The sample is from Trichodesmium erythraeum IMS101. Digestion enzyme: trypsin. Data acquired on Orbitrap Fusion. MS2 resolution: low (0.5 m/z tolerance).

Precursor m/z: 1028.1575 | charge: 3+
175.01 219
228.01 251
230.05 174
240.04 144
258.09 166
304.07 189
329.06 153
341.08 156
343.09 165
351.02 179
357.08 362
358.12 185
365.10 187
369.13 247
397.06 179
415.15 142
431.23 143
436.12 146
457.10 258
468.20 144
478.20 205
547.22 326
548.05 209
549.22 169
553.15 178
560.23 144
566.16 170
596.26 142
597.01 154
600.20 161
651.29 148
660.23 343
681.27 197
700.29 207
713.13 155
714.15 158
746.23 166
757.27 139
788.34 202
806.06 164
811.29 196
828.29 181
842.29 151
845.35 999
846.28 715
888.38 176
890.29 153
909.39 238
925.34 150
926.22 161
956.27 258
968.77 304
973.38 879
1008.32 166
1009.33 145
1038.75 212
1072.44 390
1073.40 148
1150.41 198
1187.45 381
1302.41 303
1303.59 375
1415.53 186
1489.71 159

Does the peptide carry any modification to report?
Nope.

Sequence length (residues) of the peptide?
It contains 26 residues.

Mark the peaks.
y1+ (175.01); b2+ (228.01); y2+ (304.07); a3+ (329.06); b3+ (357.08); y3-H2O+ (415.15); y4+ (547.22); b5-H2O+ (566.16); y5+ (660.23); b6+ (713.13); y6+ (788.34); y7+ (845.35); y8+ (973.38); y9+ (1072.44); y9+ isotope (1073.40); y10+ (1187.45); y11+ (1302.41); y12+ (1415.53)

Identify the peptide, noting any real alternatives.
LNEVQEQLDNVQEQLDDVQGQLNEER
How sure: near certain
Not ruled out: none in contention

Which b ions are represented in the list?
b2, b3 and b6.

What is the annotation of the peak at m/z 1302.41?
m/z 1302.41 is due to y11+, that is, the last 11 residues (DDVQGQLNEER), charge 1+.

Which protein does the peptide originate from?
Putative restriction endonuclease domain-containing protein (Tery_4500, Q10W88), residues 193 to 218.